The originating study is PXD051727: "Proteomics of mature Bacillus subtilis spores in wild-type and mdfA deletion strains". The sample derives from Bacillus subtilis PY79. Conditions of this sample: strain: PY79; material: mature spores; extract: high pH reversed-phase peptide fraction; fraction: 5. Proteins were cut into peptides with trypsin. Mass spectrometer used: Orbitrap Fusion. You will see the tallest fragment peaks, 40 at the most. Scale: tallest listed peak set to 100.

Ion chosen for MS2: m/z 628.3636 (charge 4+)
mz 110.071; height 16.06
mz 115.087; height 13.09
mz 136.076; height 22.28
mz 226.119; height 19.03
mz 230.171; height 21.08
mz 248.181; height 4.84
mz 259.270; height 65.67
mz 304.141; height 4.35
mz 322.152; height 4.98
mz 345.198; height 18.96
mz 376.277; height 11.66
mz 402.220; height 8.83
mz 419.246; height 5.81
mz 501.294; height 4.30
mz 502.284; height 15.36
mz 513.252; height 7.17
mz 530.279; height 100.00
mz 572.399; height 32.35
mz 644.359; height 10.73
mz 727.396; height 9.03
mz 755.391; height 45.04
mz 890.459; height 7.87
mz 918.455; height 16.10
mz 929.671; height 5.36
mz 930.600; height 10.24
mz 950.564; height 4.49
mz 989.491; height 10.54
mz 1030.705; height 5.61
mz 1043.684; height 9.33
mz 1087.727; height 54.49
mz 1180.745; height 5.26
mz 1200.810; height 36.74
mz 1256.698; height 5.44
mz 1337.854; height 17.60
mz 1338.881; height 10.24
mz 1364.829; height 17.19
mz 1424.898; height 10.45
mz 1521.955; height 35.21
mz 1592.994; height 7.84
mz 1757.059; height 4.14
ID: [TMT6plex]-N[Deamidated]GQPQYAPSHLGTK[TMT6plex]PVK[TMT6plex]
Probability: 99%
Modifications: a TMT 6/10/11-plex tag on the N-terminus, deamidation on N1, a TMT 6/10/11-plex tag on K14 and a TMT 6/10/11-plex tag on K17
Chemical formula: C105[13C]12H187N26[15N]3O31
Error: -0.3 ppm
Matched intensity: 73%
Cleavages seen: 12 of 16
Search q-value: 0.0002
Source protein: Small, acid-soluble spore protein N (sspN, Q7WY69)
Protein positions: 7-23
Observed mass: 2509.425 Da
Annotation:
530.28 b3
1087.73 y6
755.39 b5
1200.81 y7
1521.96 y10
572.40 y3
136.08 Y immonium
230.17 intact tag
226.12 internal QP
345.20 b1
918.46 b6
110.07 H immonium
502.28 a3
376.28 y1
989.49 b7
1424.90 y9
727.40 a5
402.22 b2
890.46 a6
1592.99 y11
513.25 b3-NH3
1030.71 y5
322.15 internal PSH
304.14 internal PSH-H2O